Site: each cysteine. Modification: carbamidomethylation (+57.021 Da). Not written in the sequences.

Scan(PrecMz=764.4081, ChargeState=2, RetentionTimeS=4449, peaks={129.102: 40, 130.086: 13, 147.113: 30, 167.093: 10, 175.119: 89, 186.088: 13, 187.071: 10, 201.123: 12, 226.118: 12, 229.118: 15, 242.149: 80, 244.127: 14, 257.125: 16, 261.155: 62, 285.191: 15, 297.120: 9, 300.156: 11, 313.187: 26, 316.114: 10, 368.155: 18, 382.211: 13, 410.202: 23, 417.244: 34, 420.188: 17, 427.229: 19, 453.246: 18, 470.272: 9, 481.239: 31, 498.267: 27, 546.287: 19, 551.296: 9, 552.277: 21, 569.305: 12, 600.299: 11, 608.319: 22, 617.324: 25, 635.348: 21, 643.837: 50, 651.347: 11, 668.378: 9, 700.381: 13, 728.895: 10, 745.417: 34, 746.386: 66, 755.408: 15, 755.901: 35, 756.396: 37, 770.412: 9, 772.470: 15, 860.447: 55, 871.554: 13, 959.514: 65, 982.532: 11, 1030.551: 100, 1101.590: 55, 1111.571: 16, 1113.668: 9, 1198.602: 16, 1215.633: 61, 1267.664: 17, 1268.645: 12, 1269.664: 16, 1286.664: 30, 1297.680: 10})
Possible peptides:
  AGIANAAVDKAEGVNK, secure
Molecular formula: C64H110N20O23
Monoisotopic mass: 1526.8053 Da
Error: -2.4 ppm
Matched intensity: 74%
Backbone bonds with an ion: 14 of 15
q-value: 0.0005
Neutral mass: 1526.802 Da
Specificity: one end was not made by the enzyme
Stretches of unproven order: G13-V14
Peaks accounted for:
m/z 147.113: y1
m/z 261.155: y2
m/z 417.244: y4
m/z 546.287: y5
m/z 617.324: y6
m/z 745.417: y7
m/z 860.447: y8
m/z 959.514: y9
m/z 1030.551: y10
m/z 1101.590: y11
m/z 551.296: y11^2
m/z 1215.633: y12
m/z 608.319: y12^2
m/z 1286.664: y13
m/z 643.837: y13^2
m/z 700.381: y14^2
m/z 728.895: y15^2
m/z 242.149: b3
m/z 313.187: b4
m/z 427.229: b5
m/z 498.267: b6
m/z 569.305: b7
m/z 668.378: b8
m/z 982.532: b11
m/z 1111.571: b12
m/z 1267.664: b14
m/z 129.102: y1-H2O
m/z 130.086: y1-NH3
m/z 244.127: y2-NH3
m/z 600.299: y6-NH3
m/z 1198.602: y12-NH3
m/z 1268.645: y13-H2O
m/z 410.202: b5-NH3
m/z 481.239: b6-NH3
m/z 552.277: b7-NH3
m/z 651.347: b8-NH3
m/z 285.191: a4
m/z 470.272: a6
m/z 755.408: precursor-H2O^2
m/z 755.901: precursor-NH3^2
m/z 186.088: int AN
m/z 187.071: int EG
m/z 257.125: int ANA

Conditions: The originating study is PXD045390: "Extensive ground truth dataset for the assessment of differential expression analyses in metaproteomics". Protease used: trypsin. Instrument and fragmentation method: Orbitrap Exploris 480, HCD.